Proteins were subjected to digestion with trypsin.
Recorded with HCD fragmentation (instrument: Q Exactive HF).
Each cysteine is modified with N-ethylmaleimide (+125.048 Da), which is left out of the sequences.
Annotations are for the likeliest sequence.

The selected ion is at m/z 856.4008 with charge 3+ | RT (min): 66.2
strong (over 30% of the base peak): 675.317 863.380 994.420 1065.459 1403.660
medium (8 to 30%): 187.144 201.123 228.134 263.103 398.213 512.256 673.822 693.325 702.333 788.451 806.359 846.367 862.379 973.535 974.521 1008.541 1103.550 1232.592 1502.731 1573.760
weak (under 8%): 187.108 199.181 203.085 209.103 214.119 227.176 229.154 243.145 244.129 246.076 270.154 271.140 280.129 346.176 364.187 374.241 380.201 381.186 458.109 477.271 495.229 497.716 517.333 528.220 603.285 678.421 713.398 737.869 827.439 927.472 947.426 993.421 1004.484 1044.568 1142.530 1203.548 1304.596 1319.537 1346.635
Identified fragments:
* 270.154 = y2
* 398.213 = y3
* 512.256 = y4
* 675.317 = y5
* 806.359 = y6
* 863.380 = y7
* 994.420 = y8
* 497.716 = y8++
* 1065.459 = y9
* 201.123 = b2
* 364.187 = b3
* 477.271 = b4
* 713.398 = b6
* 827.439 = b7
* 1103.550 = b9
* 1232.592 = b10
* 1346.635 = b12
* 673.822 = b12++
* 1403.660 = b13
* 702.333 = b13++
* 1502.731 = b14
* 1573.760 = b15
* 380.201 = y3-H2O
* 381.186 = y3-NH3
* 495.229 = y4-NH3
* 1203.548 = y11-H2O
* 346.176 = b3-H2O
* 693.325 = b13-H2O++
* 203.085 = internal AM
* 214.119 = internal GGV
* 228.134 = internal GVA
* 271.140 = internal GGGV
* 528.220 = internal HNFE
Call: VTYLVHNFEEGGGVAMGMYNQDK(+8)
Reliability: 0.99
Other possibilities: nothing close
Calculated mass: 2566.1712 Da
Precursor error: +3.6 ppm
Bond coverage: 17 of 22
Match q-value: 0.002
Residues the ladder does not order: V1-T2, V5-H6, F8-E9, D22-K23